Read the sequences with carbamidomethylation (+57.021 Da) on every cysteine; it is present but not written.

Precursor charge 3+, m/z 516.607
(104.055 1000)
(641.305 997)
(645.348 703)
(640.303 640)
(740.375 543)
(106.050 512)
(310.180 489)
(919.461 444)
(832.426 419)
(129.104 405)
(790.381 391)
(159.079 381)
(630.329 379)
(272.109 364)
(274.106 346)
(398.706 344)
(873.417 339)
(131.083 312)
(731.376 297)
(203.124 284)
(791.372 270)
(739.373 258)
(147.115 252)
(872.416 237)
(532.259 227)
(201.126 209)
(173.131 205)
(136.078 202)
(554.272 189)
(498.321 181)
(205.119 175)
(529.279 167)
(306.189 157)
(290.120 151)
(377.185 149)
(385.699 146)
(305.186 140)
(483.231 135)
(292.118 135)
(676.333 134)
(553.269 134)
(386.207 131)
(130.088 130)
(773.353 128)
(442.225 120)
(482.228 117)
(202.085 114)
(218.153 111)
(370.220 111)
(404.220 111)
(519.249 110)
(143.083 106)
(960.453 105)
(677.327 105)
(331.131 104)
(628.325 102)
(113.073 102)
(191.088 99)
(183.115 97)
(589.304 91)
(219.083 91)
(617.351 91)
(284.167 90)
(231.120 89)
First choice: KMASNIINSANGEAK (99%)
Chemical formula: C63H110N20O23S; Calculated monoisotopic mass: 1546.7773 Da; Share of listed intensity explained: 30%; Bonds covered: 8 of 14; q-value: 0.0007; Order not fixed by the main ion series: K1-N5, A10-N11, G12-E13
Marked peaks:
  104.055 imm. M
  129.104 y1-H2O
  130.088 y1-NH3
  147.115 y1
  201.126 y2-NH3
  218.153 y2
  272.109 internal MAS-H2O
  290.120 internal MAS
  386.207 y4-H2O
  404.220 y4
  532.259 b5
  589.304 y6
  617.351 a6
  628.325 b6-NH3
  645.348 b6
  676.333 y7
  773.353 y8-NH3
  790.381 y8

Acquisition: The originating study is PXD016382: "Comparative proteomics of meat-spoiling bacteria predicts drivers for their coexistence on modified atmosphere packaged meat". Recorded for this sample: material: bacterial cells; medium: meat simulation medium; time: exponential growth phase. Digest: trypsin. MS/MS on Q Exactive HF-X, fragmentation by HCD.